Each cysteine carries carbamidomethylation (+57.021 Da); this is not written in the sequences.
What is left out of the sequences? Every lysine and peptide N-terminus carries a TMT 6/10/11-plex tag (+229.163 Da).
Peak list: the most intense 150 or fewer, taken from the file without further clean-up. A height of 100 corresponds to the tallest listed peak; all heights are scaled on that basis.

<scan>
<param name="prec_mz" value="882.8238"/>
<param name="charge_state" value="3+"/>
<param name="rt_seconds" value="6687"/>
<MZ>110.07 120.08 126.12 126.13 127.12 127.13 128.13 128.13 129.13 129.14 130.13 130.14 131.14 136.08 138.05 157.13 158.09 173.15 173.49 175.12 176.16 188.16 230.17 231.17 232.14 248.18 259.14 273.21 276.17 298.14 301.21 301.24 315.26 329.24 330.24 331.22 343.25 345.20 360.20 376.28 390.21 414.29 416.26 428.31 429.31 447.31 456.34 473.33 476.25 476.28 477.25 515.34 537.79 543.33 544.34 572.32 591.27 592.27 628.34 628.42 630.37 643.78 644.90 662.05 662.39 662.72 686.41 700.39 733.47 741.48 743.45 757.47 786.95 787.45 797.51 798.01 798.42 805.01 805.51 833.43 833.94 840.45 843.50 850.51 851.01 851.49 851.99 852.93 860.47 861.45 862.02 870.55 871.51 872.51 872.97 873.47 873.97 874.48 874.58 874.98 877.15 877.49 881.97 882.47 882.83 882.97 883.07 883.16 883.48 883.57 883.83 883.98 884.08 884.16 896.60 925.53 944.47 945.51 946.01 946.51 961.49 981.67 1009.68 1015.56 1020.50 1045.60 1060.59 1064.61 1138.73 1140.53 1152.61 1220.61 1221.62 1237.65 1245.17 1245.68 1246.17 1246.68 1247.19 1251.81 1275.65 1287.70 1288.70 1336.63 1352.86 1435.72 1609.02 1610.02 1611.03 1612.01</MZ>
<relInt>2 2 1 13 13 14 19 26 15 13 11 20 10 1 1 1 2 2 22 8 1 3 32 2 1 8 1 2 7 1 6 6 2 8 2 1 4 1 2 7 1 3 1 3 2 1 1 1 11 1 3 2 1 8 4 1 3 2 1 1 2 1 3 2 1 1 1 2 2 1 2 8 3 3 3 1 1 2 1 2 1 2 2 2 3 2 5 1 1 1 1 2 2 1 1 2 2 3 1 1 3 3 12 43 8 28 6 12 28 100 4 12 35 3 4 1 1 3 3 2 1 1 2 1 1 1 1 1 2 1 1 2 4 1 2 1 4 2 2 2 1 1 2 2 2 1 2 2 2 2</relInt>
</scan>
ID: LISVDKEQSNIYLQNGPNR
Confidence in the match: very strong
Mods: only the fixed ones; Elemental formula: C110[13C]8H194N30[15N]2O36; Error: -1.8 ppm; Share of listed intensity explained: 34%; Bonds covered: 9 of 18; Neutral mass: 2645.450 Da; Order taken from the database: S3-D5, K6-Q8, S9-N10, L13-Q14, N15-N18
Peaks accounted for: y1 (175.12) | y7 (798.42) | y8 (961.49) | y9^2 (537.79) | y11 (1275.65) | y14^2 (945.51) | y18^2 (1152.61) | b1 (343.25) | b2 (456.34) | b5 (757.47) | b8^2 (686.41) | b10^2 (786.95) | b11^2 (843.50) | b14^2 (1045.60) | y1-NH3 (158.09) | y8-NH3 (944.47) | a1 (315.26) | p-NH3^3 (877.15) | p^3 (882.83) | imm Y (136.08) | whole tag (230.17) | tag reporter (126.12) | tag reporter (126.13) | tag reporter (127.12) | tag reporter (127.13) | tag reporter (128.13) | tag reporter (128.13) | tag reporter (129.13) | tag reporter (129.14) | tag reporter (130.13) | tag reporter (130.14) | tag reporter (131.14) | whole tag M+1 (231.17) | b10^2 M+1 (787.45) | p-NH3^3 M+1 (877.49) | p^3 M+1 (883.16) | y14^2 M+1 (946.01) | y14^2 M+2 (946.51)
Probably mixed in: ALTLEIYKK, 2+, precursor 883.57. Ions: y1 (376.28) | b2 (414.29) | b3 (515.34) | b4 (628.42) | b6 (870.55) | y3 (896.60) | y4 (1009.68) | y5 (1138.73) | y6 (1251.81) | y7 (1352.86)

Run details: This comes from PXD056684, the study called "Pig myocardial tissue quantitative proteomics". Species: Sus scrofa domesticus. The sample: strain: Large White; material: myocardial tissue. The protease here was trypsin. Which instrument and fragmentation? Orbitrap Fusion and HCD.